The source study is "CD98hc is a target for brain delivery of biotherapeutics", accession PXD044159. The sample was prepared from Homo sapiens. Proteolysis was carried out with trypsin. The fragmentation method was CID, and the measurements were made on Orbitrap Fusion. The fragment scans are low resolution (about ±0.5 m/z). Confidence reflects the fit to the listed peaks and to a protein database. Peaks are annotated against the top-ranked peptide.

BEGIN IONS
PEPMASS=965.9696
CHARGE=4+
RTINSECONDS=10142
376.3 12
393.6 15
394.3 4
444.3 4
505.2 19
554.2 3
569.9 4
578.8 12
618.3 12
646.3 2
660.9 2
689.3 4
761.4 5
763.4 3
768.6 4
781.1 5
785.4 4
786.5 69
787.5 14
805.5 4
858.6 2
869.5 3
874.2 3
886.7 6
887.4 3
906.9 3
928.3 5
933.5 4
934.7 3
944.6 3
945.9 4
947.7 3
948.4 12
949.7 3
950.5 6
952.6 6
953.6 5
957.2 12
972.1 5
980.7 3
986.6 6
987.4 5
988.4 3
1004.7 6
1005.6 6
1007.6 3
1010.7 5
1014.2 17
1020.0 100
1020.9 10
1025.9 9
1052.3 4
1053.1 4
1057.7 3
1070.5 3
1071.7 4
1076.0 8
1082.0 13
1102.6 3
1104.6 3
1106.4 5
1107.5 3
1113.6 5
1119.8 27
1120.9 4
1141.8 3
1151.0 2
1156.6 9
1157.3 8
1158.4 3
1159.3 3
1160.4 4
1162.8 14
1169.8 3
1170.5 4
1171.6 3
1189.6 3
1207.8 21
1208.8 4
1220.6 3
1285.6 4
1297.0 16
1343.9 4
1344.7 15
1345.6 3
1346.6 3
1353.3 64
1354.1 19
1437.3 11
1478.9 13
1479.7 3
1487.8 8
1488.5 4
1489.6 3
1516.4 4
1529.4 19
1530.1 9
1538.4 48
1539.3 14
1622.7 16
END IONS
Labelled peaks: 376.3 y1, 393.6 y5^2+, 505.2 y2, 578.8 y9^2+, 618.3 y3, 689.3 y4, 786.5 y5, 787.5 y5 isotope, 869.5 y6-H2O, 887.4 y6, 1106.4 b11, 1107.5 b11 isotope, 1119.8 y19^2+, 1156.6 y9, 1297.0 b25^2+, 1353.3 b26^2+, 1437.3 b28^2+, 1487.8 b29^2+, 1529.4 b30-H2O^2+, 1538.4 b30^2+, 1622.7 b16
Best match: GHDLSPLASDILTNTSGSMDEGDDYLPATTPALEK[+229.1629] (90%)
Calculated monoisotopic mass: 3859.8512 Da; Error: -0.5 ppm; Share of listed intensity explained: 43%; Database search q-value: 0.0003; Neutral mass: 3859.849 Da; Order not shown by the fragments: G1-I11, L12-S16, G17-Y25, P27-A28